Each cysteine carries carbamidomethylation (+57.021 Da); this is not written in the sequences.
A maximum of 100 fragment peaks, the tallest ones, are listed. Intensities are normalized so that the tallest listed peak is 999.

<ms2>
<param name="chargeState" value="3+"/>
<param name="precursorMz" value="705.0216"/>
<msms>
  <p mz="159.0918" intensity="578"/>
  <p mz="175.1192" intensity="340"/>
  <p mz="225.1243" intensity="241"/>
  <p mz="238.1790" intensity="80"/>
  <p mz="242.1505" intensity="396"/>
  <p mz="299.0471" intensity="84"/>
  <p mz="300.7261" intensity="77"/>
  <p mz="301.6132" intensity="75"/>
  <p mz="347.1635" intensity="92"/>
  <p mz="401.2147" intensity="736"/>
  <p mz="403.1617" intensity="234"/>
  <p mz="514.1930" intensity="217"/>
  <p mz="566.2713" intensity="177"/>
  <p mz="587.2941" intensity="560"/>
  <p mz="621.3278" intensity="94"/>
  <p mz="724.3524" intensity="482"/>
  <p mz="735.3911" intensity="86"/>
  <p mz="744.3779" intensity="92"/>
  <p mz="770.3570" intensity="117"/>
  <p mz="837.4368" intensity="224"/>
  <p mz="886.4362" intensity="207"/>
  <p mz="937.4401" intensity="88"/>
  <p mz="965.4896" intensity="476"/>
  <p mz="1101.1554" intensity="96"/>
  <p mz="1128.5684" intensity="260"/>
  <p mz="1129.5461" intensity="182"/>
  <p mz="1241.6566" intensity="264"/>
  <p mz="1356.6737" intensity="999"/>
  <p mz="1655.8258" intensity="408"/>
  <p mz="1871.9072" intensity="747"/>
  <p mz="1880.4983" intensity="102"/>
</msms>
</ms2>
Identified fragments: 159.0918 (W immonium), 175.1192 (y1), 225.1243 (b2-NH3), 242.1505 (b2), 401.2147 (y3), 403.1617 (internal-TDW), 587.2941 (y4), 621.3278 (y9^2), 724.3524 (y5), 837.4368 (y6), 965.4896 (y7), 1128.5684 (y8), 1241.6566 (y9), 1356.6737 (y10), 1655.8258 (y12), 1871.9072 (y14)
Best match: LQTDWLDLYQLHWPER
ID confidence: 0.99
Lower-ranked matches: none in contention
Modifications: none
Calculated mass: 2112.0429 Da
Matched intensity: 80%
Bond coverage: 11 of 15
Order taken from the database: L1-Q2, T3-D4, W5-L6, P14-E15

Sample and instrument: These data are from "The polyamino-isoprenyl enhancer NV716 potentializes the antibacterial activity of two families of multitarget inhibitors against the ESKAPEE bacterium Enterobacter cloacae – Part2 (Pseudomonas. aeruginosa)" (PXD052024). Species sampled: Pseudomonas aeruginosa BWHPSA046. The proteins were cleaved with trypsin. The measurements were made on Q Exactive Plus. Charge deconvolution was applied to those fragments whose charge was readable.